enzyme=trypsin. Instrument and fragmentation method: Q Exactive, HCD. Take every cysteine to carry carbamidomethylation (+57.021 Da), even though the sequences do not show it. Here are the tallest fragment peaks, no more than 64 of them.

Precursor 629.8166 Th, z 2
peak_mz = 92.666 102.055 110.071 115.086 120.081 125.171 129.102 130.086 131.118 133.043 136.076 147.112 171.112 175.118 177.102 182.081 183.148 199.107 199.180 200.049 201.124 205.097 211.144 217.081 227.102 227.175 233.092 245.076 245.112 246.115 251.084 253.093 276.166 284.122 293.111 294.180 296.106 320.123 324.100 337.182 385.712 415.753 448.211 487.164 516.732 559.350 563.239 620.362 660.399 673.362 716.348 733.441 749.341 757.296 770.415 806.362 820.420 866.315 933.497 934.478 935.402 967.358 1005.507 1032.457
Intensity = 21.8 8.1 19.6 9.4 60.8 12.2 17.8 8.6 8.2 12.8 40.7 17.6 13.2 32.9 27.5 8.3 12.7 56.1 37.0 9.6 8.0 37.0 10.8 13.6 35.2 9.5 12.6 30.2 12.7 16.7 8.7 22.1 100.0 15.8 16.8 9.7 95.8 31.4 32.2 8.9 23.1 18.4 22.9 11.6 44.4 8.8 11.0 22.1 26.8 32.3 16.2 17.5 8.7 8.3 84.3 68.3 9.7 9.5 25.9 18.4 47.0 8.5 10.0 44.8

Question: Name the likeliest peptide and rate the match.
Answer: LLPEGSVDGDTR, probability 0.99

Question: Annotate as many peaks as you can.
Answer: 276.166 (y2) | 806.362 (y8) | 935.402 (y9) | 1032.457 (y10) | 516.732 (y10 2+) | 199.180 (a2) | 175.118 (y1) | 448.211 (y4) | 284.122 (PEG internal) | 563.239 (y5) | 227.175 (b2) | 749.341 (y7) | 102.055 (imm. E)